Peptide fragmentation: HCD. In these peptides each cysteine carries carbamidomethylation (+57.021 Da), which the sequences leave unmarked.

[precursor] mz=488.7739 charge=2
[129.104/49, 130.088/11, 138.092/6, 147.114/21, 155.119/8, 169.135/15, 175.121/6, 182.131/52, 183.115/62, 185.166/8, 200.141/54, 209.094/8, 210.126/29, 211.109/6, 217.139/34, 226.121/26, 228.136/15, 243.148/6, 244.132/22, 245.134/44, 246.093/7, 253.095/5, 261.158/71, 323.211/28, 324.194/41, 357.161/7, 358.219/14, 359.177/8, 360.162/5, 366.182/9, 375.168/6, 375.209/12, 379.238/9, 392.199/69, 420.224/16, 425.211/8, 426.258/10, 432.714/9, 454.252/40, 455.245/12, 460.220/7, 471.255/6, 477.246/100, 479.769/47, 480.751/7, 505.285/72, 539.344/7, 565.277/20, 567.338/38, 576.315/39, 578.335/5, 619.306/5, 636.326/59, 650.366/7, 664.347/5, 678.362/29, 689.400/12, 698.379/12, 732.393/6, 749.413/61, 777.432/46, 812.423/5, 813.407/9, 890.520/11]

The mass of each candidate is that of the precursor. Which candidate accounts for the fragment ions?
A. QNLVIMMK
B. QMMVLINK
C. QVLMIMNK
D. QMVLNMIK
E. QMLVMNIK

The peptide is QVLMIMNK (C). b and y ion matches: 1 for A, 2 for B, 8 for C, 3 for D and 2 for E.

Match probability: 0.99
Annotated peaks: y1-H2O+ (129.104), y1-NH3+ (130.088), y1+ (147.114), a2+ (200.141), b2-H2O+ (210.126), b2-NH3+ (211.109), int LM-CO (217.139), b2+ (228.136), y2-H2O+ (243.148), y2-NH3+ (244.132), int LM (245.134), int MN (246.093), y2+ (261.158), b3-H2O+ (323.211), b3-NH3+ (324.194), int LMI (358.219), int IMN (359.177), y6++ (375.209), y3+ (392.199), b4-H2O+ (454.252), prec-H2O++ (479.769), y4+ (505.285), b5-H2O+ (567.338), y5+ (636.326), b6-H2O+ (698.379), y6+ (749.413), b7-H2O+ (812.423), b7-NH3+ (813.407)